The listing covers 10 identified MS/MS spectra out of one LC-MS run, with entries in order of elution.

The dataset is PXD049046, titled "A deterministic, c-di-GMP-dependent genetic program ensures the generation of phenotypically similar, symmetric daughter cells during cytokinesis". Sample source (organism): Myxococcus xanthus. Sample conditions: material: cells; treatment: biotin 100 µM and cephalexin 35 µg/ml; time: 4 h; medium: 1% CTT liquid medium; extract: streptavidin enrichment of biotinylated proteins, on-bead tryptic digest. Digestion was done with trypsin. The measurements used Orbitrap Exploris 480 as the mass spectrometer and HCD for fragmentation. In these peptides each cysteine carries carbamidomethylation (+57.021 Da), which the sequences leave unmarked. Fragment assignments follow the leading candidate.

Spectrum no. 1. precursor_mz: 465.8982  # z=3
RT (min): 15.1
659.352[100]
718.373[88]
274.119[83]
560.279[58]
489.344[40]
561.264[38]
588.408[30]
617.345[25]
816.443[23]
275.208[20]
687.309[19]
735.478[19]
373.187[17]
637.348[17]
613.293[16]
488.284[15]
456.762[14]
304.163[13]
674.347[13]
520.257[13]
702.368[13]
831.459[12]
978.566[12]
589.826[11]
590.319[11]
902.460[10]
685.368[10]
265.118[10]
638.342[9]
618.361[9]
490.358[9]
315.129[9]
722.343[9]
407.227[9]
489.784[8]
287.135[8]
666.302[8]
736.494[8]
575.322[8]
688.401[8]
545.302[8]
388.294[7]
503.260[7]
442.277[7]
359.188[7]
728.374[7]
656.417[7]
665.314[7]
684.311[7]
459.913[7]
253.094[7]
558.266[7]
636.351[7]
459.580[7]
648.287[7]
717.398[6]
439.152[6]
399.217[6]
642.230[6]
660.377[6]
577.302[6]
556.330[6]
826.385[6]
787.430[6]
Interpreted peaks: 287.135 y2-NH3, 304.163 y2, 520.257 y9^2+, 561.264 y5, 613.293 y11^2+, 674.347 y6, 722.343 b7, 787.430 y7, 902.460 y8
Best candidate: AVGEHDLLGAEER
Match probability: 90%
Formula: C58H94N18O22 | Calculated mass: 1394.6790 Da | Matched intensity: 13% | Cleavages seen: 7 of 12 | Source protein: Peptide synthetase (BHS09_13450, A0AAE6FYX5) | Residues whose order the peaks leave open: A1-V2, G3-E4, G9-E11, E12-R13
Likely co-fragmented peptide: TNAENEFVTIKK (3+, m/z 465.25): 275.208 y2, 388.294 y3, 588.408 y5, 735.478 y6, 978.566 y8

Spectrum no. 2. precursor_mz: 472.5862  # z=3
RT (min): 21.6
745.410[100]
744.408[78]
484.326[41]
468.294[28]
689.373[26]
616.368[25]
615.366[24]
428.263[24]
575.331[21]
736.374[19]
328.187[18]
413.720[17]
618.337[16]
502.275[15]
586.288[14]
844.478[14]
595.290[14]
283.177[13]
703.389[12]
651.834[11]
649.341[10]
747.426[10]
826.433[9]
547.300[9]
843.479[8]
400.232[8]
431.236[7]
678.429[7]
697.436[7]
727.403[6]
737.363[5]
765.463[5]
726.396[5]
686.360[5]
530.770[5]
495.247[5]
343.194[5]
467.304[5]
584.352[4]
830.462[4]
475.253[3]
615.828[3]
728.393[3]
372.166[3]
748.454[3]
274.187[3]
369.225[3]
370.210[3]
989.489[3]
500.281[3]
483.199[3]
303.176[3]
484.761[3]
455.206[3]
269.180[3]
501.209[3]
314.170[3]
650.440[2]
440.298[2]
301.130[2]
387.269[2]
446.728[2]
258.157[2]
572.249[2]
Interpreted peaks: 400.232 y4, 413.720 y8^2+, 495.247 y9^2+, 530.770 y10^2+, 547.300 y5, 586.288 y11-H2O^2+, 595.290 y11^2+, 618.337 y6, 651.834 y12^2+, 689.373 y7, 826.433 y8, 989.489 y9
Best candidate: LLEAYHAAFGPAR
Match probability: 99%
Formula: C66H98N18O17 | Calculated mass: 1414.7357 Da | Matched intensity: 19% | Cleavages seen: 9 of 12 | Residues whose order the peaks leave open: G10-R13
Likely co-fragmented peptide: TRPLPLSFAQQR (3+, m/z 471.94): 258.157 b2, 303.176 y2, 431.236 y3, 468.294 b4, 502.275 y4, 649.341 y5, 678.429 b6, 736.374 y6, 765.463 b7

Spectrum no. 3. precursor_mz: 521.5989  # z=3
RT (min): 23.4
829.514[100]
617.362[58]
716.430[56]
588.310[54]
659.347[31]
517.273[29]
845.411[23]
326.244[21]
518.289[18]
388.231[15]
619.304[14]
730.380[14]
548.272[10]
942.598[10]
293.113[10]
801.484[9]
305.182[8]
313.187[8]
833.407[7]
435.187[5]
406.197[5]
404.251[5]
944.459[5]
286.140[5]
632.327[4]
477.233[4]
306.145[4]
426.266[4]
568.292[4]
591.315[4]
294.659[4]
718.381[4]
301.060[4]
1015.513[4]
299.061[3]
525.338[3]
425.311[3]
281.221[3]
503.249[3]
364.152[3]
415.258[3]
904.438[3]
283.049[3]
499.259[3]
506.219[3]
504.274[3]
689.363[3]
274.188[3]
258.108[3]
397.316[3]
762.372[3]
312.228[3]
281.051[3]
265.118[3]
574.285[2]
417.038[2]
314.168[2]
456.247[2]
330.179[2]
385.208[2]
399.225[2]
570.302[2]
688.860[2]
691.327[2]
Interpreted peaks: 258.108 internal DAA, 274.188 y2, 286.140 internal AVD, 294.659 y5^2+, 306.145 b3, 330.179 y6^2+, 364.152 internal AYE, 388.231 y3, 399.225 internal LAVD, 406.197 internal YEL, 435.187 b4, 477.233 internal AYEL, 499.259 y4-H2O, 517.273 y4, 548.272 b5, 570.302 y5-H2O, 588.310 y5, 591.315 a6, 619.304 b6, 659.347 y6, 718.381 b7, 730.380 y7, 833.407 b8, 845.411 y8, 904.438 b9, 1015.513 y10
Best candidate: AAYELAVDAAAENVR
Match probability: 99%
Formula: C67H107N19O24 | Calculated mass: 1561.7736 Da | Matched intensity: 40% | Cleavages seen: 11 of 14 | Residues whose order the peaks leave open: A1-Y3, V14-R15
Likely co-fragmented peptide: VLLVVNVASK (2+, m/z 521.34): 305.182 y3, 326.244 b3, 404.251 y4, 425.311 b4, 617.362 y6, 716.430 y7, 829.514 y8, 942.598 y9

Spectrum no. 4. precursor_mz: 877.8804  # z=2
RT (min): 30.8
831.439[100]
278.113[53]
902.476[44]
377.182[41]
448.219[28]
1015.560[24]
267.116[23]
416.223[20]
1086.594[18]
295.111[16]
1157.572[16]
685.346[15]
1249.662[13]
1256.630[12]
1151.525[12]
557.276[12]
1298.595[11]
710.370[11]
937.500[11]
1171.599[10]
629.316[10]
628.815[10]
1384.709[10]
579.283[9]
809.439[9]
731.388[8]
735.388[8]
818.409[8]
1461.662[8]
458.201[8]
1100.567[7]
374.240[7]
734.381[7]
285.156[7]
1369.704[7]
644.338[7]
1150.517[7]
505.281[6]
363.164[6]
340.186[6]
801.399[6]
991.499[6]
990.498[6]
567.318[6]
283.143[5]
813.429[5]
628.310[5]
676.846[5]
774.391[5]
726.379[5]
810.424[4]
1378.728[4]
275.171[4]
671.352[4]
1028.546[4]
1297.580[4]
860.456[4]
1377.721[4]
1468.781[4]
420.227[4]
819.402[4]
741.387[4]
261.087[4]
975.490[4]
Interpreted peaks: 267.116 a2, 295.111 b2, 731.388 y7, 990.498 y9, 991.499 y9 iso1, 1150.517 y10, 1297.580 y11
Best candidate: MYYFCMQAAEELAK
Match probability: 90%
Formula: C78H115N17O23S3 | Calculated mass: 1753.7514 Da | Matched intensity: 9% | Cleavages seen: 5 of 13 | Residues whose order the peaks leave open: M1-Y2, M6-Q7, A8-K14
Likely co-fragmented peptide: YNVAPVSSPIEVQYAIAPGTAMVQK (3+, m/z 878.46): 275.171 y2, 278.113 b2, 374.240 y3, 377.182 b3, 448.219 b4, 505.281 y4, 644.338 b6, 734.381 y7, 831.439 y8, 902.476 y9, 1015.560 y10, 1086.594 y11, 1157.572 b11, 1249.662 y12, 1377.721 y13, 1384.709 b13

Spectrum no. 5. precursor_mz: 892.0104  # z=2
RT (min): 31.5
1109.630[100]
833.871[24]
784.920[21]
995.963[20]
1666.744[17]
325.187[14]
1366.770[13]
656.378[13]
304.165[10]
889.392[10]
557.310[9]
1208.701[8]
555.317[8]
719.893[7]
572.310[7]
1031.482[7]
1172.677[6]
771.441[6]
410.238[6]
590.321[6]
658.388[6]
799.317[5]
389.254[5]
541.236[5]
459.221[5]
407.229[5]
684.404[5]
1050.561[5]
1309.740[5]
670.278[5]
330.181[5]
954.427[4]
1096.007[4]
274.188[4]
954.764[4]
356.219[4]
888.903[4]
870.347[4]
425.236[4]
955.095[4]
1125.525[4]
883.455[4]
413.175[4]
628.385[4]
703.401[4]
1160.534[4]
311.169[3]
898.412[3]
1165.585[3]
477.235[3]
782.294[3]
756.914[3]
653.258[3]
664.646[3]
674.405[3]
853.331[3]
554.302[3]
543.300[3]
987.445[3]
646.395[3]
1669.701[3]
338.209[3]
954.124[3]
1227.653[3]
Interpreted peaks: 274.188 y2, 304.165 b3, 555.317 y10^2+, 557.310 b6-H2O, 656.378 b7-H2O, 684.404 y6, 771.441 b8, 1109.630 y10, 1208.701 y11, 1309.740 y12, 1366.770 y13
Best candidate: FVGLGTVPLQSPELAVR
Match probability: 99%
Formula: C82H135N21O23 | Calculated mass: 1782.0040 Da | Matched intensity: 38% | Cleavages seen: 8 of 16 | Residues whose order the peaks leave open: F1-G3, L9-S11, P12-A15, V16-R17
Likely co-fragmented peptide: ELLSFLPSNNQEEAPVQPCEDDAFRAEESLK (4+, m/z 891.42): 356.219 b3, 590.321 b5, 703.401 b6, 1050.561 y9, 1165.585 y10, 1666.744 y14

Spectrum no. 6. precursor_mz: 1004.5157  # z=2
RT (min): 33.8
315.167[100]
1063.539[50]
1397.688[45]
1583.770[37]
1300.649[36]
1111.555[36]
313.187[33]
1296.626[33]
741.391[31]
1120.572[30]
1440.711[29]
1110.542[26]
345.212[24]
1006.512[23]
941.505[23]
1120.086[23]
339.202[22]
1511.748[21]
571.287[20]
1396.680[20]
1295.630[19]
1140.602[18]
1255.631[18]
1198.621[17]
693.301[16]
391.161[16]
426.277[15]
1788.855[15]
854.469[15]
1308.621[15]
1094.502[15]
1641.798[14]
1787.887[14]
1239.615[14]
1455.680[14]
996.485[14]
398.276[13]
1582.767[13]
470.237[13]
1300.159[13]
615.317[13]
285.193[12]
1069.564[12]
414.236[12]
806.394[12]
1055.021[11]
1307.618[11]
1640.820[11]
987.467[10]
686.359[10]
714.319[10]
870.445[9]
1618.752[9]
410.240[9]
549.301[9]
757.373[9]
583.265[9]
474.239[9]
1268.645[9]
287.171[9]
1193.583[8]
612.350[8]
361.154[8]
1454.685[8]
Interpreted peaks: 285.193 a4, 287.171 y3-H2O, 313.187 b4, 398.276 a5, 426.277 b5, 583.265 y5, 612.350 b6, 714.319 y6, 996.485 y9-NH3, 1110.542 y10, 1111.555 y10 iso1, 1295.630 y13, 1396.680 y14, 1582.767 y15
Best candidate: GAALLWTGGAPSLVMYDGTK
Match probability: 90%
Formula: C91H142N22O27S | Calculated mass: 2007.0135 Da | Matched intensity: 20% | Cleavages seen: 7 of 19 | Residues whose order the peaks leave open: G1-L4, G8-A10, P11-V14, Y16-K20
Likely co-fragmented peptide: SNLVGM[Oxidation]GVLPLQFEAGQDAQSLGLTGHEK (3+, m/z 1004.84): 315.167 b3, 414.236 b4, 470.237 y4, 571.287 y5, 741.391 y7, 854.469 y8, 941.505 y9, 1069.564 y10, 1140.602 y11, 1255.631 y12, 1440.711 y14, 1511.748 y15

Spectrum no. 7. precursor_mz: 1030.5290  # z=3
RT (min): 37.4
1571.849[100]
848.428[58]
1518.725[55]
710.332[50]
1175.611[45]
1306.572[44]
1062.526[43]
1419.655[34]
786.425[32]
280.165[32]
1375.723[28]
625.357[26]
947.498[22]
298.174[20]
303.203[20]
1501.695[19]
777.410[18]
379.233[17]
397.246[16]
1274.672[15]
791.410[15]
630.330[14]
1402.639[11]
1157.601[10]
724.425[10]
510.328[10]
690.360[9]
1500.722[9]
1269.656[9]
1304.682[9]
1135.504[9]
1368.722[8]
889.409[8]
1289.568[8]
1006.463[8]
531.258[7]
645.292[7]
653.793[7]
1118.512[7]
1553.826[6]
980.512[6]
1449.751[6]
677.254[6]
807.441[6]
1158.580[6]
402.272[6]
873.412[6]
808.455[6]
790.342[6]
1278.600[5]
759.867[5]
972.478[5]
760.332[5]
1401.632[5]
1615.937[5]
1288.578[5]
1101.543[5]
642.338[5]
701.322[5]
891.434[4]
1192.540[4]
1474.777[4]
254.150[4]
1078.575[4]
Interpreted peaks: 280.165 internal PVT-H2O, 298.174 internal PVT, 303.203 y3, 397.246 internal VPVT, 402.272 y4, 510.328 internal PVTVI, 531.258 b5, 625.357 internal PVTVID, 630.330 b6, 690.360 y6, 786.425 y15^2+, 791.410 y7, 848.428 y8, 891.434 b8, 947.498 y9, 1006.463 b9, 1062.526 y10, 1135.504 b10, 1157.601 y11-H2O, 1158.580 y11-NH3, 1175.611 y11, 1192.540 b11, 1274.672 y12, 1288.578 b12-H2O, 1306.572 b12, 1375.723 y13, 1401.632 b13-H2O, 1402.639 b13-NH3, 1419.655 b13, 1474.777 y14, 1500.722 b14-H2O, 1501.695 b14-NH3, 1518.725 b14, 1553.826 y15-H2O, 1571.849 y15
Best candidate: IGMTQVFNDEGNLVPVTVIDVGTCQVVGK
Match probability: 99%
Formula: C134H221N35O44S2 | Calculated mass: 3088.5573 Da | Matched intensity: 75% | Cleavages seen: 20 of 28 | Source protein: Large ribosomal subunit protein uL3 (rplC, Q1D706) | Residues whose order the peaks leave open: I1-Q5, F7-N8, C24-Q25, V27-K29

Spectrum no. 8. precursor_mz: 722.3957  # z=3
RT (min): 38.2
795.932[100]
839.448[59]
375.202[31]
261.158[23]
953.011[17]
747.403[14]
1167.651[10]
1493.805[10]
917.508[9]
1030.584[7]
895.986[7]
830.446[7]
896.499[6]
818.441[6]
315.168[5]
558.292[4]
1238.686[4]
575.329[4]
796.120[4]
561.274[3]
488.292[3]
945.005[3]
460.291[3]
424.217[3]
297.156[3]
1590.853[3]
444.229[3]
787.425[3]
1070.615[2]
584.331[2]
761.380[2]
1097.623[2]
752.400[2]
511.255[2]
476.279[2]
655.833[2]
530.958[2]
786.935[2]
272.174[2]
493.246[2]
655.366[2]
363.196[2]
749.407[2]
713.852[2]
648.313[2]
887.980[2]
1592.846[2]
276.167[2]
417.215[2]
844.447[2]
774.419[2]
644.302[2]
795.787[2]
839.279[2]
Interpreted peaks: 261.158 b2, 297.156 internal NIS-H2O, 315.168 internal NIS, 363.196 y3, 375.202 b3, 424.217 internal PPSAA, 460.291 a4, 476.279 y4, 488.292 b4, 558.292 b5-NH3, 561.274 internal PPSAAH, 575.329 b5, 584.331 y10^2+, 655.366 y12^2+, 747.403 y14^2+, 752.400 b7-NH3, 786.935 y15-H2O^2+, 787.425 y15-NH3^2+, 795.932 b15^2+, 818.441 y7, 830.446 y16-H2O^2+, 839.448 y16^2+, 895.986 y17^2+, 917.508 y8, 953.011 y18^2+, 1030.584 y9, 1167.651 y10, 1238.686 y11, 1493.805 y14, 1590.853 b15
Best candidate: FLNISPPSAAHLVNEVLTSR
Match probability: 99%
Formula: C97H157N27O29 | Calculated mass: 2164.1641 Da | Matched intensity: 87% | Cleavages seen: 14 of 19 | Residues whose order the peaks leave open: F1-L2, P7-S8, N14-E15, T18-R20

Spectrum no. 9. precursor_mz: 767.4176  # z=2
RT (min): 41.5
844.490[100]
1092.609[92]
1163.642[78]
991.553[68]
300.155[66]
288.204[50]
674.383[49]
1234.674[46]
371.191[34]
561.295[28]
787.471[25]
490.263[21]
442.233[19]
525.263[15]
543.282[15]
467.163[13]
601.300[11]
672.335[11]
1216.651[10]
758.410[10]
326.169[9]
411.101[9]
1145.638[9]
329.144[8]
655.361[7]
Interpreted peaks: 288.204 y2, 300.155 b3, 371.191 b4, 442.233 b5, 490.263 y4, 525.263 b6-H2O, 543.282 b6, 561.295 y5, 672.335 b7-H2O, 674.383 y6, 758.410 precursor-H2O^2+, 787.471 y7, 844.490 y8, 991.553 y9, 1092.609 y10, 1145.638 y11-H2O, 1163.642 y11, 1216.651 y12-H2O, 1234.674 y12
Best candidate: DALAATFGILASDLR
Match probability: 99%
Formula: C68H112N18O22 | Calculated mass: 1532.8199 Da | Matched intensity: 93% | Cleavages seen: 10 of 14 | Residues whose order the peaks leave open: D1-L3, S12-D13, L14-R15

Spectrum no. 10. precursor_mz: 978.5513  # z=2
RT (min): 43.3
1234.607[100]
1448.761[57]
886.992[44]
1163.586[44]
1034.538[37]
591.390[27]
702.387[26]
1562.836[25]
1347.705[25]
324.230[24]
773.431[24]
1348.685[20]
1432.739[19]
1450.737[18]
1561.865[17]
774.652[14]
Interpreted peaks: 324.230 internal PLI, 591.390 b6-H2O, 702.387 y7, 773.431 y8, 1034.538 y10, 1163.586 y11, 1234.607 y12, 1347.705 y13, 1448.761 y14
Best candidate: IAPLITIAENFASQGAALR
Match probability: 90%
Formula: C88H146N24O26 | Calculated mass: 1955.0840 Da | Matched intensity: 70% | Cleavages seen: 7 of 18 | Source protein: Fused isobutyryl-CoA mutase (icmF, A0A7Y4MQV6) | Residues whose order the peaks leave open: I1-I5, N10-F11, S13-R19